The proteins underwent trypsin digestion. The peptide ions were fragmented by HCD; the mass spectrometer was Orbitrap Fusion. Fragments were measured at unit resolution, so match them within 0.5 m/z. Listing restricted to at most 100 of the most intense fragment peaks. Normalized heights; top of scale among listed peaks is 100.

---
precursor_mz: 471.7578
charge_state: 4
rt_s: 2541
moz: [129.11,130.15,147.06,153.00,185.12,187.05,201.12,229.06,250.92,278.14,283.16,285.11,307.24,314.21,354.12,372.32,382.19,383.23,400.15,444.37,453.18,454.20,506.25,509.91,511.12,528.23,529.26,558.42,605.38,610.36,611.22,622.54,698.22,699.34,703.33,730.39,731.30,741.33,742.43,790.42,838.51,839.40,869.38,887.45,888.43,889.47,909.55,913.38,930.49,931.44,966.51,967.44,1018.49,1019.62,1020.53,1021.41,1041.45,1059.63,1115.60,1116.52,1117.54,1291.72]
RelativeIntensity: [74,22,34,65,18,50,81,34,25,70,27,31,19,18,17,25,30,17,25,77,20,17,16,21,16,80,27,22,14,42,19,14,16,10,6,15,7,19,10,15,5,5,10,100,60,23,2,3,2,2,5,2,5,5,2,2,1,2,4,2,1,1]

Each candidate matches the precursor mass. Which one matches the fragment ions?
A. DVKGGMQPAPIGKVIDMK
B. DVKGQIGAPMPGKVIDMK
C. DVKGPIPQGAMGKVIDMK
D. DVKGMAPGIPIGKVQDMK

Option B: DVKGQIGAPMPGKVIDMK. Matched b and y ions: 9 for A, 19 for B, 10 for C and 8 for D.

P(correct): 99%
Assigned peaks: 129.11 is y1-H2O, 147.06 is y1, 187.05 is a2, 278.14 is y2, 382.19 is b4-H2O, 400.15 is b4, 444.37 is y8^2+, 453.18 is y13^3+, 506.25 is y4, 509.91 is y9^2+, 528.23 is b5, 529.26 is b5 isotope, 558.42 is y10^2+, 605.38 is y5, 622.54 is y12^2+, 698.22 is b7, 741.33 is a8, 790.42 is y7, 869.38 is b17^2+ or y8-H2O, 887.45 is y8, 888.43 is y8 isotope, 1018.49 is y9, 1115.60 is y10, 1116.52 is y10 isotope